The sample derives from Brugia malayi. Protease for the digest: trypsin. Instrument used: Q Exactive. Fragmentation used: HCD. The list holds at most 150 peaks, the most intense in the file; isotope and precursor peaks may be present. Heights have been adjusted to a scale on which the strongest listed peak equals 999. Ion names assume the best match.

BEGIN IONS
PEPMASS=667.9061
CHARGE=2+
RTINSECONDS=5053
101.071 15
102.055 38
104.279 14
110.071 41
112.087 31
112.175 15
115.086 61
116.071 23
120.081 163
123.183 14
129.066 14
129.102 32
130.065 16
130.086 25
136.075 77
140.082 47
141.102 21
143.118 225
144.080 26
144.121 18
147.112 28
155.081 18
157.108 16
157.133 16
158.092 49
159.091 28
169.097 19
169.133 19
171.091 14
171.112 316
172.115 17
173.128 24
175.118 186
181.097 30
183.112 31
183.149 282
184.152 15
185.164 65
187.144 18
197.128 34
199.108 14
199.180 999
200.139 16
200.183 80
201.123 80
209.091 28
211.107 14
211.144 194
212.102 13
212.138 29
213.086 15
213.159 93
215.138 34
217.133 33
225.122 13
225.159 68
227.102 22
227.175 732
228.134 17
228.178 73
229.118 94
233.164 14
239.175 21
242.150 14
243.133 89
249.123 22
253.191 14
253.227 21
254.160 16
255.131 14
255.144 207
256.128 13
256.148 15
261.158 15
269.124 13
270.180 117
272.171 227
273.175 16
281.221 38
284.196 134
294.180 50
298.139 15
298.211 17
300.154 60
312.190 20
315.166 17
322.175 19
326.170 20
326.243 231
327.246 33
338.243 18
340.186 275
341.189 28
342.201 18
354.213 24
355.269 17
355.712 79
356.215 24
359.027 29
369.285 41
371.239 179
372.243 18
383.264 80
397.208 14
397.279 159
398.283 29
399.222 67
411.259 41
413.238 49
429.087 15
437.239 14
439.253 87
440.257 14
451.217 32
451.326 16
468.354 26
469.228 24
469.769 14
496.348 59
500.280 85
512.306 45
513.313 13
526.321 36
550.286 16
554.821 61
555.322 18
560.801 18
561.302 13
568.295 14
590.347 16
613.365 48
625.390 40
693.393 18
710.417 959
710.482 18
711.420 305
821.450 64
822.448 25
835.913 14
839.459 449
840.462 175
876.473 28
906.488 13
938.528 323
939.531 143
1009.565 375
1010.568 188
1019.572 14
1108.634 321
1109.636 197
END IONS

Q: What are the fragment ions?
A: immonium E 102.055, immonium R-NH3 112.087, internal VA-CO 143.118, internal VA-CO isotope 144.121, y1-H2O+ 157.108, y1-NH3+ 158.092, internal VP-CO 169.133, internal VA 171.112, internal VA isotope 172.115, y1+ 175.118, internal PI-CO 183.149, internal PI-CO isotope 184.152, internal IV-CO 185.164, internal VP 197.128, internal EP-CO 199.108, a2+ 199.180, a2+ isotope 200.183, internal VE-CO 201.123, internal EP-H2O 209.091, internal VE-H2O 211.107, internal PI 211.144, internal IV 213.159, internal IE-CO 215.138, internal IE-H2O 225.122, internal EP 227.102, b2+ 227.175, b2+ isotope 228.178, internal VE 229.118, internal IE 243.133, y2-H2O+ 254.160, y2-NH3+ 255.144, y2-NH3+ isotope 256.148, internal VAV 270.180, y2+ 272.171, y2+ isotope 273.175, internal IVA 284.196, internal AVE 300.154, internal EPI-H2O 322.175, internal VEP 326.170, b3+ 326.243, b3+ isotope 327.246, internal EPI 340.186, internal EPI isotope 341.189, internal IEV 342.201, y3-NH3+ 354.213, y6++ 355.712, y6++ isotope 356.215, a4+ 369.285, y3+ 371.239, y3+ isotope 372.243, internal IVAV 383.264, internal AVEP 397.208, b4+ 397.279, b4+ isotope 398.283, internal VAVE 399.222, internal VEPI 439.253, internal VEPI isotope 440.257, a5+ 468.354, internal EPIE 469.228, y8++ 469.769, b5+ 496.348, y4+ 500.280, y10++ 554.821, y10++ isotope 555.322, y5+ 613.365, b6+ 625.390, y6-NH3+ 693.393, y6+ 710.417, y6+ isotope 711.420, y7-H2O+ 821.450, y7-H2O+ isotope 822.448, y7+ 839.459, y7+ isotope 840.462, y8+ 938.528, y8+ isotope 939.531, y9+ 1009.565, y9+ isotope 1010.568, y10+ 1108.634, y10+ isotope 1109.636

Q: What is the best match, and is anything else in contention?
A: LIVAVEPIEVPR
ID confidence: 0.99
Alternative assignments: none

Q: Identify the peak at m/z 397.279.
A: The m/z 397.279 peak is b4+, meaning the first 4 residues (LIVA), charge 1+.